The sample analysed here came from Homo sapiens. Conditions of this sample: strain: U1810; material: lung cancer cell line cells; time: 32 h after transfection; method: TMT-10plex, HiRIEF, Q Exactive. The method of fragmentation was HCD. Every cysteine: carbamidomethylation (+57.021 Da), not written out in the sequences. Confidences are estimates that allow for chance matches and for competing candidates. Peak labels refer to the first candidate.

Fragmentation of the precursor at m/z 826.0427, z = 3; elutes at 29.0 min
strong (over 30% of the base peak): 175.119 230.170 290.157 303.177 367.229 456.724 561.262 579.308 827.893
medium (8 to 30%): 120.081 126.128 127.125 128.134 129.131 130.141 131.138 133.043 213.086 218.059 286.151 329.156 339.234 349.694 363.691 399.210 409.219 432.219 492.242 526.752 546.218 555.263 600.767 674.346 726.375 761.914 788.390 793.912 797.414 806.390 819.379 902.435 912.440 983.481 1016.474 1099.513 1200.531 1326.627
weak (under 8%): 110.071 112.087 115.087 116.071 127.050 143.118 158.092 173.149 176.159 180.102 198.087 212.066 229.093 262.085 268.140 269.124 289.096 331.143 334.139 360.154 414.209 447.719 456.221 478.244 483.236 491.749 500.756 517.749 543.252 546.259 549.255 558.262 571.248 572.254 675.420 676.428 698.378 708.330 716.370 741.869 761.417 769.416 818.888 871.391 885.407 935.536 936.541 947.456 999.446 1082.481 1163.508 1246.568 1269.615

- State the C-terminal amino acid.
  R = arginine.

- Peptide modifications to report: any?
  Yes. Mods: oxidation on M13.

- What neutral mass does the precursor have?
  2475.106 Da. Working: subtract the proton mass 1.00728 from the m/z, then multiply by 3.

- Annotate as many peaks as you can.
  175.119 → y1 +R
303.177 → y2 +Q
432.219 → y3 +E
561.262 → y4 +E
674.346 → y5 +I
788.390 → y6 +N
902.435 → y7 +N
1016.474 → y8 +N
1163.508 → y9 +M[+15.9949]
158.092 → y1-NH3
286.151 → y2-NH3
414.209 → y3-H2O
543.252 → y4-H2O
885.407 → y7-NH3
999.446 → y8-NH3
1099.513 → y9-CH4SO
1269.615 → y11-CH4SO
289.096 → ACG internal
331.143 → CGL internal
334.139 → DFA internal
360.154 → PDF internal
456.221 → NNNI internal
478.244 → KHPD internal
546.218 → PDFAD internal
110.071 → H immonium
112.087 → R-NH3 immonium
120.081 → F immonium
133.043 → C(cam) immonium

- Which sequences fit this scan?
  TKHPDFADACGLM[+15.9949]NNNIEEQR
Probability correct: 0.90
Could also be: nothing close

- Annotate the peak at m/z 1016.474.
  The identity of the m/z 1016.474 peak is y8: the last 8 residues (NNNIEEQR), charge 1+.

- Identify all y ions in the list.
  y1, y2, y3, y4, y5, y6, y7, y8 and y9.